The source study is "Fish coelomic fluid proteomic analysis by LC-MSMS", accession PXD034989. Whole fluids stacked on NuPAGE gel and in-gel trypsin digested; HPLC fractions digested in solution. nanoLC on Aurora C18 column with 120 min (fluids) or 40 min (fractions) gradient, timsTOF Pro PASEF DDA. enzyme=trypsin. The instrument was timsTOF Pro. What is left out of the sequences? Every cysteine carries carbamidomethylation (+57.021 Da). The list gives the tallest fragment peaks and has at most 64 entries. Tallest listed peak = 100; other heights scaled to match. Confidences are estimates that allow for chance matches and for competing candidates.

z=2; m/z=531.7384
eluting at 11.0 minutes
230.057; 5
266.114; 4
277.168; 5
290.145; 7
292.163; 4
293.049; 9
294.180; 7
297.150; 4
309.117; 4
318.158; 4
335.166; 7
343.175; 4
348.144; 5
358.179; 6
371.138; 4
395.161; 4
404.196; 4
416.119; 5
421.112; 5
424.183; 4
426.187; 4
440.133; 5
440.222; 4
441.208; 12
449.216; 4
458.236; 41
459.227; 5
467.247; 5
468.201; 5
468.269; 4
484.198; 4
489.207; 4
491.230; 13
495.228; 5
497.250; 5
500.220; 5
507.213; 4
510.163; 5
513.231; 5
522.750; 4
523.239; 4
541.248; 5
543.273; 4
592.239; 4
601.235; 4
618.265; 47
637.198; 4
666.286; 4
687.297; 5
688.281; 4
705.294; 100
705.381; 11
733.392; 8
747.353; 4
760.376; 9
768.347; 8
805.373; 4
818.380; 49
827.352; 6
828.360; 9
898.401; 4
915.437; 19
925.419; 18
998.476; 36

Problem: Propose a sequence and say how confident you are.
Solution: M(+15.99)PLSCPEGR
Assignment confidence: high, 99%
Also possible: -

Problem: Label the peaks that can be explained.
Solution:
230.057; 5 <?>
266.114; 4 <?>
277.168; 5 <?>
290.145; 7 <?>
292.163; 4 <?>
293.049; 9 <?>
294.180; 7 <b3-CH4SO>
297.150; 4 <?>
309.117; 4 <?>
318.158; 4 <?>
335.166; 7 <?>
343.175; 4 <y3-H2O>
348.144; 5 <?>
358.179; 6 <b3>
371.138; 4 <?>
395.161; 4 <?>
404.196; 4 <?>
416.119; 5 <?>
421.112; 5 <?>
424.183; 4 <?>
426.187; 4 <?>
440.133; 5 <?>
440.222; 4 <y4-H2O>
441.208; 12 <y4-NH3>
449.216; 4 <y8-H2O 2+>
458.236; 41 <y4>
459.227; 5 <?>
467.247; 5 <?>
468.201; 5 <?>
468.269; 4 <?>
484.198; 4 <?>
489.207; 4 <?>
491.230; 13 <?>
495.228; 5 <?>
497.250; 5 <?>
500.220; 5 <?>
507.213; 4 <?>
510.163; 5 <?>
513.231; 5 <?>
522.750; 4 <?>
523.239; 4 <?>
541.248; 5 <?>
543.273; 4 <?>
592.239; 4 <?>
601.235; 4 <y5-NH3>
618.265; 47 <y5>
637.198; 4 <?>
666.286; 4 <?>
687.297; 5 <?>
688.281; 4 <?>
705.294; 100 <y6>
705.381; 11 <?>
733.392; 8 <?>
747.353; 4 <?>
760.376; 9 <?>
768.347; 8 <?>
805.373; 4 <?>
818.380; 49 <y7>
827.352; 6 <?>
828.360; 9 <?>
898.401; 4 <y8-NH3>
915.437; 19 <y8>
925.419; 18 <?>
998.476; 36 <?>